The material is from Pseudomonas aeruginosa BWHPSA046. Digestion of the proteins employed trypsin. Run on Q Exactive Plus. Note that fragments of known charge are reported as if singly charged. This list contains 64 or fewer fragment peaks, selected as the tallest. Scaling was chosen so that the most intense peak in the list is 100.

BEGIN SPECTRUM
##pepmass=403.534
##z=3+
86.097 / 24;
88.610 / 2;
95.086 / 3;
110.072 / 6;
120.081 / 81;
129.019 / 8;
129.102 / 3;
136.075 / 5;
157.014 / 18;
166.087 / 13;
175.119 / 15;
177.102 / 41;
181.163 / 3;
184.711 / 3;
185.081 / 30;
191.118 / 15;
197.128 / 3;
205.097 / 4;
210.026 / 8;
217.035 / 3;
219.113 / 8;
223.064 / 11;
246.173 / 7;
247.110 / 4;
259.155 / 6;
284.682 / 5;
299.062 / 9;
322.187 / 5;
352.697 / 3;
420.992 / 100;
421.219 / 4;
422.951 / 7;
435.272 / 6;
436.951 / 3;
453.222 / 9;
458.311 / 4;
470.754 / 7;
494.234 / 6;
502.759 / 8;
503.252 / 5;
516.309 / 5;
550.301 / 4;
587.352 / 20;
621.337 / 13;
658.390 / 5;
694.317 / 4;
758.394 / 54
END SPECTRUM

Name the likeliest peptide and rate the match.
GFVM[+15.9949]HADFLR
Confidence in the match: 99%

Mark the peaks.
immonium L/I 86.10
immonium H 110.07
immonium F 120.08
y1 175.12
a2 177.10
b2 205.10
internal VM[+15.9949] 247.11
y7-64^2+ 421.22
y3 435.27
y7^2+ 453.22
y8-64^2+ 470.75
y8-17^2+ 494.23
y8^2+ 502.76
y4 550.30
y5 621.34
y6 758.39

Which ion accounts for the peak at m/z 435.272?
The peak at m/z 435.272 is y3: the last 3 residues (FLR), charge 1+.